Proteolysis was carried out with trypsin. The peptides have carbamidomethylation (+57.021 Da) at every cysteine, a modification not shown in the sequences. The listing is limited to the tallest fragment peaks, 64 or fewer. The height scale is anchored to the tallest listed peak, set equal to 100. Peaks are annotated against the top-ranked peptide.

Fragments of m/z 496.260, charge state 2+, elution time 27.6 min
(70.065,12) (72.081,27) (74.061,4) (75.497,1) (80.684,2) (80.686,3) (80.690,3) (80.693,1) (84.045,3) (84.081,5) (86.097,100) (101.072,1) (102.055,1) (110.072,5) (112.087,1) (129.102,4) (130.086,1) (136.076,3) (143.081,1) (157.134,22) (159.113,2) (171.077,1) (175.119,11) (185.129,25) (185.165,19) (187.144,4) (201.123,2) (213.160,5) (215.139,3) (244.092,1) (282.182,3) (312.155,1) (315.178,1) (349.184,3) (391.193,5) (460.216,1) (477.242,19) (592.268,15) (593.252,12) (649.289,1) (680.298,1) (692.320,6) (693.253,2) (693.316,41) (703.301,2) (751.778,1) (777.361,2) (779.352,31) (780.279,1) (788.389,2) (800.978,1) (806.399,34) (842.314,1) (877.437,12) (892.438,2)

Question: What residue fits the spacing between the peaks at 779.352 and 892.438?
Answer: The step is 113.086; leucine or isoleucine (L/I) has residue mass 113.084 and matches it.

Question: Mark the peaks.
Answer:
175.119 → y1 +R
391.193 → y3 +TD
593.252 → y5 +SD
692.320 → y6 +V
779.352 → y7 +S
892.438 → y8 +L
213.160 → b2 +VL
282.182 → b3-H2O
185.165 → a2
201.123 → internal LS
72.081 → imm V
74.061 → imm T
86.097 → imm L/I
112.087 → imm R-NH3

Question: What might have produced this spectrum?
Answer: VLSVSDTDR
ID confidence: fairly confident, 90%
Other contenders: none close